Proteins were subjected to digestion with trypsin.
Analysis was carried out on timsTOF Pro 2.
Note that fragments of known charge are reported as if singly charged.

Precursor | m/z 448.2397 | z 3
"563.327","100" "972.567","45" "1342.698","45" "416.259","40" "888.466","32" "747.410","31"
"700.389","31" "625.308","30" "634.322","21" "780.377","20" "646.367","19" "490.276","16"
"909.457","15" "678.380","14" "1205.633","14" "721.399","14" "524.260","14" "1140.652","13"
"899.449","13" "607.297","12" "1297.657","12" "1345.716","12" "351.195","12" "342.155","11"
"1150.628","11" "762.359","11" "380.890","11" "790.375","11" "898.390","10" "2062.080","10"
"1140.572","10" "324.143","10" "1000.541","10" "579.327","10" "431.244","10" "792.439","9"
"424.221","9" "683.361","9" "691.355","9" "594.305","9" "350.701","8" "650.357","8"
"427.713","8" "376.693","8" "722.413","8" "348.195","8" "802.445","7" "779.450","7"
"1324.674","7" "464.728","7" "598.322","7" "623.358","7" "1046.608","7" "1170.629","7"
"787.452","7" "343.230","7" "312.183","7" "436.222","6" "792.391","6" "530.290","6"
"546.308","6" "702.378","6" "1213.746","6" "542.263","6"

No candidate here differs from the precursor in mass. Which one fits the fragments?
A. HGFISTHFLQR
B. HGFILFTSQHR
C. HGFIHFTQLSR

A fits best. Totals of matched b and y ions: 9 for A, 4 for B and 3 for C.

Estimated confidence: 99%
Matched peaks: {"b3-18": 324.143, "b3": 342.155, "y5^2": 350.701, "y3": 416.259, "y7-17^2": 436.222, "b5-18": 524.260, "b5": 542.263, "y4-17": 546.308, "y4": 563.327, "b6-18": 625.308, "y5-17": 683.361, "y5": 700.389, "b7-18": 762.359, "b7": 780.377, "y7": 888.466, "y10": 1205.633, "parent": 1342.698}